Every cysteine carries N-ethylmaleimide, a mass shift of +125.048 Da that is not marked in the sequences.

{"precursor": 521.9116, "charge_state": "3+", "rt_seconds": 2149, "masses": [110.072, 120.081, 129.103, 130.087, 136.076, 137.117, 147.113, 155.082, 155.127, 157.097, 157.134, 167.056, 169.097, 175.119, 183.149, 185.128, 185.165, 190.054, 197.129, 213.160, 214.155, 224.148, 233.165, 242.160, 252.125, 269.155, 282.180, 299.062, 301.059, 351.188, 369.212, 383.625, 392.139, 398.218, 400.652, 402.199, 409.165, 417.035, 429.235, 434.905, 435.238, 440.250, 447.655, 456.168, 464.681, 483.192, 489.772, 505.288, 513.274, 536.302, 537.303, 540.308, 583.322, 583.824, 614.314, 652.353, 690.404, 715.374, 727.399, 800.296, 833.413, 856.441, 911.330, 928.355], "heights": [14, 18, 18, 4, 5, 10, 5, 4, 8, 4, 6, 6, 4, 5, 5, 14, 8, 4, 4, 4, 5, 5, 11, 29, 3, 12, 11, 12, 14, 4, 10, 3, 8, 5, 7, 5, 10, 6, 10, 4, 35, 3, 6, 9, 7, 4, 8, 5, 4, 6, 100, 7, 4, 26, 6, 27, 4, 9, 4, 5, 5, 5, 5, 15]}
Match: GFDHDNNQVPAPSR[+10.0083]
ID confidence: 85%
Mods: a heavy SILAC label on R14 | Chemical formula: C59[13C]6H96N18[15N]4O23 | Error: +1.8 ppm | Explained intensity: 36% | Bond coverage: 6 of 13 | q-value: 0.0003 | Measured neutral mass: 1562.713 Da
Matched peaks: imm. H at 110.072, imm. F at 120.081, y1 at 185.128, y5^2 at 269.155, y3 at 369.212, b7-17^2 at 392.139, b7^2 at 400.652, y4 at 440.250, b8-17^2 at 456.168, b8^2 at 464.681, y5 at 537.303, b7 at 800.296, b8-17 at 911.330, b8 at 928.355

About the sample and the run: The sample was prepared from Drosophila melanogaster. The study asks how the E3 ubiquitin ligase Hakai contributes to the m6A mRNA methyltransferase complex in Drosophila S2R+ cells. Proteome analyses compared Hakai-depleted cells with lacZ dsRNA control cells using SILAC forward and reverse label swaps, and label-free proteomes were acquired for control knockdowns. Experimental condition: strain: S2R+; material: cells; silac mix: Hakai knockdown (heavy) vs lacZ control knockdown (light), forward. Protease: trypsin. These are HCD spectra acquired on Q Exactive Plus.